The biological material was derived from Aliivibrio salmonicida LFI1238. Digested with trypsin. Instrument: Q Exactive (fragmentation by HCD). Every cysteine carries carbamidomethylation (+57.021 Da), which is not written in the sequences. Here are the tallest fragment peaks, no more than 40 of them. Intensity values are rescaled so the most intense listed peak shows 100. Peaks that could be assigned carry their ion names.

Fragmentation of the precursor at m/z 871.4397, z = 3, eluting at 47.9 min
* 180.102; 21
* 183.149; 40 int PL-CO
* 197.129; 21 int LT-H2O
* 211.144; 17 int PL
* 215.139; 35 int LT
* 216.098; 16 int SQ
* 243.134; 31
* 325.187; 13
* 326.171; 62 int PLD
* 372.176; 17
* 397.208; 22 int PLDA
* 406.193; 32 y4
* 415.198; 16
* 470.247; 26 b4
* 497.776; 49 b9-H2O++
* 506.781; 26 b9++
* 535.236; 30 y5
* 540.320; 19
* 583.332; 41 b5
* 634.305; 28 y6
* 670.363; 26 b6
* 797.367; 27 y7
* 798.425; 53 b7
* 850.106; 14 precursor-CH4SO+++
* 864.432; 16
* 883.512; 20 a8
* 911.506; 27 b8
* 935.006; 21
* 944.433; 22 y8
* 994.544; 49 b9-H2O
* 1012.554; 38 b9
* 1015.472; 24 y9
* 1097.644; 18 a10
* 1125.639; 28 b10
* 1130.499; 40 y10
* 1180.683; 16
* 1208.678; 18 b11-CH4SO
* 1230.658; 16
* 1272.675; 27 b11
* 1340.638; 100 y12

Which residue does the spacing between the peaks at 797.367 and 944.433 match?
Observed 147.066, residue mass 147.068, matched to phenylalanine (F).

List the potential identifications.
RANQLSQLTLM[+15.9949]PLDAFYVEGSDK
Probability: 99%

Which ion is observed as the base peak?
m/z 1340.638: y12, the last 12 residues (PLDAFYVEGSDK), charge 1+.

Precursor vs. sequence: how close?
From the calculated m/z, 871.4390, an error of +0.8 ppm follows.

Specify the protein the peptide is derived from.
Cytochrome c (VSAL_II0462, B6ER86), residues 70 to 92.

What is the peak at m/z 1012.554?
The peak at m/z 1012.554 is b9: the first 9 residues (RANQLSQLT), charge 1+.